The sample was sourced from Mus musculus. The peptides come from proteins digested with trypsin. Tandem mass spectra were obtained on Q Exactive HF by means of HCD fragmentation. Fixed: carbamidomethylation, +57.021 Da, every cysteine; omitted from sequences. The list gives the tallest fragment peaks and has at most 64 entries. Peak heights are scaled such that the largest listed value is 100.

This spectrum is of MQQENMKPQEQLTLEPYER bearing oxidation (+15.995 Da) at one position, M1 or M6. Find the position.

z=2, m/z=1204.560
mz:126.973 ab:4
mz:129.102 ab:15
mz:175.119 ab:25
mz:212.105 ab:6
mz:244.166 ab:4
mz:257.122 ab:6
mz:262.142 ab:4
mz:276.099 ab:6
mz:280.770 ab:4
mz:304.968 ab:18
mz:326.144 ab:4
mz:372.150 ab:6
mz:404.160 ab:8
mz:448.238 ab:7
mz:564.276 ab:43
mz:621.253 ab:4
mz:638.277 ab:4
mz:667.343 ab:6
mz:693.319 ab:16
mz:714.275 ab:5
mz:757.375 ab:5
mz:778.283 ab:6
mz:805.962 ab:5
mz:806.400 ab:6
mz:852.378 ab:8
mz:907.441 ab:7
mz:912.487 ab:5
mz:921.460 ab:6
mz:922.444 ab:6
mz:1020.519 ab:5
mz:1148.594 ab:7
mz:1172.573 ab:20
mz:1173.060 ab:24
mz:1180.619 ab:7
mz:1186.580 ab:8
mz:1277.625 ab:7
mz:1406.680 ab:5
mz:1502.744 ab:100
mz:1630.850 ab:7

M1 is the modified position, so the peptide reads M[+15.9949]QQENMKPQEQLTLEPYER. For b2 at 276.099 and b3 at 404.160, M1 gives a match and placement on M6 gives none.

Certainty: very high, 98%
Ions assigned: 175.119 y1, 564.276 y4, 693.319 y5, 806.400 y6, 907.441 y7, 1020.519 y8, 1148.594 y9, 1277.625 y10, 1502.744 y12, 1630.850 y13, 276.099 b2, 404.160 b3, 778.283 b6, 257.122 int(QQ), 372.150 int(QEN)